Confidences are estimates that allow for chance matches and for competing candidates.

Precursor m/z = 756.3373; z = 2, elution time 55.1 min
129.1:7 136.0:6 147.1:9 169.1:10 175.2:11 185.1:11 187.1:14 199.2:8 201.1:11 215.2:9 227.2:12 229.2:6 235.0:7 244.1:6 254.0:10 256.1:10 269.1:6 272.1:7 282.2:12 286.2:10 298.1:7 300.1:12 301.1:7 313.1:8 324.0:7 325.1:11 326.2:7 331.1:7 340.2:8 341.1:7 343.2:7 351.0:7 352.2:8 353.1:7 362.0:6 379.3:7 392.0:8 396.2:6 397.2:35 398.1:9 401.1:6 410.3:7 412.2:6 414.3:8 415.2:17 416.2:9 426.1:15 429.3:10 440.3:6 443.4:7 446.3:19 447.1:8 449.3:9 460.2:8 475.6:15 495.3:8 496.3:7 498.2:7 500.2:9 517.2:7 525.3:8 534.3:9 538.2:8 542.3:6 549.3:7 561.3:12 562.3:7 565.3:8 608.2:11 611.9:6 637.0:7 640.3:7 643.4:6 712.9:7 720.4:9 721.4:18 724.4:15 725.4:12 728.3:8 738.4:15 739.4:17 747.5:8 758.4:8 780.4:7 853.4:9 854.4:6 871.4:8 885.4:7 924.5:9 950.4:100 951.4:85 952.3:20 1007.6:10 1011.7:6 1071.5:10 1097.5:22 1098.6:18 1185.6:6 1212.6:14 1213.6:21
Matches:
  EGLDFPEYDGVDR (99%)
Elemental formula: C66H94N16O25; Monoisotopic mass: 1510.6576 Da; Precursor error: +1.6 ppm; Intensity explained: 32%; From protein: Calsequestrin-1 (CASQ1, P31415); Taxon: Homo sapiens; Observed mass: 1510.660 Da; Order taken from the database: E1-G2, G10-D12
Fragment ions:
* 136.0 = imm Y
* 169.1 = b2-18
* 175.2 = y1
* 187.1 = b2
* 282.2 = b3-18
* 300.1 = b3
* 397.2 = b4-18
* 398.1 = b4-18 iso1
* 415.2 = b4
* 446.3 = y4
* 447.1 = y4 iso1
* 534.3 = a5
* 549.3 = y9^2
* 561.3 = y5
* 724.4 = y6
* 747.5 = p-18^2
* 853.4 = y7
* 950.4 = y8
* 1097.5 = y9
* 1098.6 = y9 iso1
* 1212.6 = y10

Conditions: Sample source (organism): Homo sapiens. Experimental condition: material: skeletal muscle biopsy; clinical group: healthy (no neuromuscular disorder); extract: whole tissue protein lysate, tryptic digest. Proteins were subjected to digestion with trypsin. Precursors were fragmented using HCD; instrument: Orbitrap Fusion Lumos. Fragments were measured at unit resolution, so match them within 0.5 m/z.